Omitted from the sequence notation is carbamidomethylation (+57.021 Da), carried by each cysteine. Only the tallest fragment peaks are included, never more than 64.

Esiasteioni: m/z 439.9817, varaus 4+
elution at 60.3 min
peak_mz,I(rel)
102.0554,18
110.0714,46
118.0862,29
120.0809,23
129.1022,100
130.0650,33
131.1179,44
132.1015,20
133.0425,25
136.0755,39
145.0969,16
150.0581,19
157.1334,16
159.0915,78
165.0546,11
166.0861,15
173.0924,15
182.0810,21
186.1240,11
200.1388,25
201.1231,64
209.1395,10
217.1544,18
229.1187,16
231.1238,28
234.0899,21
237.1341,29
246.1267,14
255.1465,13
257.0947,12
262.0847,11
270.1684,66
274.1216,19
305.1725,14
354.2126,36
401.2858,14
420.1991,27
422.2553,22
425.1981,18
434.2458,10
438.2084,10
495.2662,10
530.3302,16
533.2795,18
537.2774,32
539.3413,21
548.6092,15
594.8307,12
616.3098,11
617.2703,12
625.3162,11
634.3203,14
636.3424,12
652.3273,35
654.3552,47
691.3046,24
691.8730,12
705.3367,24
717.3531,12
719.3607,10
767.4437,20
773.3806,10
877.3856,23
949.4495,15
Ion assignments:
| m/z | ion |
|---|---|
| 118.09 | y1 |
| 217.15 | y2 |
| 354.21 | y3 |
| 270.17 | y5²⁺ |
| 654.36 | y6 |
| 767.44 | y7 |
| 691.87 | y12²⁺ |
| 495.27 | y13³⁺ |
| 548.61 | y14³⁺ |
| 274.12 | b2 |
| 636.34 | y6-H2O |
| 246.13 | a2 |
| 438.21 | internal-DGKH |
| 102.06 | imm E |
| 110.07 | imm H |
| 133.04 | imm C(cam) |
| 159.09 | imm W |
Putative peptide: ICTAKTEWLDGKHVV [0.99]
Modified residues: only the fixed ones
Elemental formula: C78H125N21O23S
Precursor error: -0.1 ppm
Explained intensity: 32%
Measured neutral mass: 1755.898 Da
Peptide ends: one end was not made by the enzyme
Residues whose order the peaks leave open: A4-W8, G11-K12

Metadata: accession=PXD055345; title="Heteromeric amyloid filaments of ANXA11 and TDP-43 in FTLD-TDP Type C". Sample origin: Homo sapiens. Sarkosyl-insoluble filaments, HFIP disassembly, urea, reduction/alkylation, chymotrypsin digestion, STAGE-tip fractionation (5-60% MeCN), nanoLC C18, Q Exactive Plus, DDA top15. Sample conditions: material: prefrontal cortex, sarkosyl-insoluble filament extract; clinical group: FTLD-TDP type C; extract: sarkosyl-insoluble, chymotrypsin digest; fraction: 1. Digested with chymotrypsin. The spectra come from Q Exactive Plus, and fragmentation was by HCD.